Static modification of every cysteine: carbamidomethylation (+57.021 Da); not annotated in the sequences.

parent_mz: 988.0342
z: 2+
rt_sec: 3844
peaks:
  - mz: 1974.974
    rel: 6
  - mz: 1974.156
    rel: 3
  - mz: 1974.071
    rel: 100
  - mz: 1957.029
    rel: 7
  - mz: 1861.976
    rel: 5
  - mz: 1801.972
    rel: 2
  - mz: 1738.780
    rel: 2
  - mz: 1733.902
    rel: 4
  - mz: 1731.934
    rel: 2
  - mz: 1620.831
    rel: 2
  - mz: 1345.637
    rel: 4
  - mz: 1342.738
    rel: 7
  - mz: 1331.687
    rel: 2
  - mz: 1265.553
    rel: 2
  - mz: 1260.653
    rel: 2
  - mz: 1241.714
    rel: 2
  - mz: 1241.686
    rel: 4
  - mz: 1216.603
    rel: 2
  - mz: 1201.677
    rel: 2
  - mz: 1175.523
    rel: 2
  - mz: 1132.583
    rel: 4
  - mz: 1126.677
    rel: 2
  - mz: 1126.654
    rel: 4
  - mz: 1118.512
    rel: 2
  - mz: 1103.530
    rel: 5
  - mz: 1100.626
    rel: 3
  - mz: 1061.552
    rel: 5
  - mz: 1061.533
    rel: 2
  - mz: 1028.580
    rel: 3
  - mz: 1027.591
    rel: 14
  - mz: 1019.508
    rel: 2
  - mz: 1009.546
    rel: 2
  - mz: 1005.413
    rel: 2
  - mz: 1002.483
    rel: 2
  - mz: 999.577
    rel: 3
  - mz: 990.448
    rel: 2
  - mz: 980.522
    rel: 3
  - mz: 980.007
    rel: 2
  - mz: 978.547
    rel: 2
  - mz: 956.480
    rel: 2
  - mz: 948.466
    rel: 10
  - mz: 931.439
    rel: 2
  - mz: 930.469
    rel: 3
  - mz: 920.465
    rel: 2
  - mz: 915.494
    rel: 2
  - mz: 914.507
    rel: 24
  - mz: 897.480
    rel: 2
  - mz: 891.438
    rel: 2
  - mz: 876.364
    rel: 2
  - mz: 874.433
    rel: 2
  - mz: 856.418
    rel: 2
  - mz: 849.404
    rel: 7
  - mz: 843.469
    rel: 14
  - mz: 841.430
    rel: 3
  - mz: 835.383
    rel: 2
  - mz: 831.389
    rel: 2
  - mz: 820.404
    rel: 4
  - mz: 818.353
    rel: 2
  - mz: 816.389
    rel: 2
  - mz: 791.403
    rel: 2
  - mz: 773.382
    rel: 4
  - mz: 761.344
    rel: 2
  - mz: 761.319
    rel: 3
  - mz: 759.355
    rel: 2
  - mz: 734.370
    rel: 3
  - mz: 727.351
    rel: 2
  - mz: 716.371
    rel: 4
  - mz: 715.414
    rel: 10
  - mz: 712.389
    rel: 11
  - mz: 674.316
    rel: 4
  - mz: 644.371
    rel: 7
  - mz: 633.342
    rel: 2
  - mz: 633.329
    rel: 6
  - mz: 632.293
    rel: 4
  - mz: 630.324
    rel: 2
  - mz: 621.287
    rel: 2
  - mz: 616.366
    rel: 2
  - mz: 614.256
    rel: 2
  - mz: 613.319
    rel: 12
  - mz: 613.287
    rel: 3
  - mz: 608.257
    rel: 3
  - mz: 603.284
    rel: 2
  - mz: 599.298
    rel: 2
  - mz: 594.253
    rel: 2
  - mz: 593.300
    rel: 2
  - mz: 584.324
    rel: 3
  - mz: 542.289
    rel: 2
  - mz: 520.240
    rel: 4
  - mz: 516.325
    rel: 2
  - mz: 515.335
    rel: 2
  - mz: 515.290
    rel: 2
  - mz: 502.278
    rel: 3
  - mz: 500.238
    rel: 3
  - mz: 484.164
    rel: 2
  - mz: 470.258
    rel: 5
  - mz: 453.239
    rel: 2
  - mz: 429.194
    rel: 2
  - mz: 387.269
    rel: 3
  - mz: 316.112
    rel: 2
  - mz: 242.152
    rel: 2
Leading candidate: IQLDYTDVLAQAEQLVR [0.99]
PTMs: none | Calculated monoisotopic mass: 1974.0422 Da | Error: +5.9 ppm | Protein match: Trigger factor (D1631_06480, A0A3M7LB21) | Taxon: Chryseobacterium nematophagum | Specificity: one end was not made by the enzyme | Order not shown by the fragments: L15-R17
Interpreted peaks:
mz,ion
242.152,b(2)
387.269,y(3)
453.239,b(4)-NH3
470.258,b(4)
515.335,y(4)
520.240,int(QLDY)
633.329,b(5)
644.371,y(5)
715.414,y(6)
716.371,b(6)-H2O
734.370,b(6)
831.389,b(7)-H2O
843.469,y(7)
849.404,b(7)
897.480,y(8)-NH3
914.507,y(8)
930.469,b(8)-H2O
931.439,b(8)-NH3
948.466,b(8)
1027.591,y(9)
1061.552,b(9)
1126.654,y(10)
1132.583,b(10)
1241.686,y(11)
1260.653,b(11)
1331.687,b(12)
1342.738,y(12)
1620.831,y(14)
1733.902,y(15)
1861.976,y(16)

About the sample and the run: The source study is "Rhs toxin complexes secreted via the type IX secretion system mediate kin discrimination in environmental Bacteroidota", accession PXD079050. Sample organism: Chryseobacterium nematophagum. Recorded for this sample: material: culture supernatant (secreted proteins); time: overnight culture; extract: TCA precipitation. The sample was digested using trypsin. For these measurements the instrument was timsTOF HT.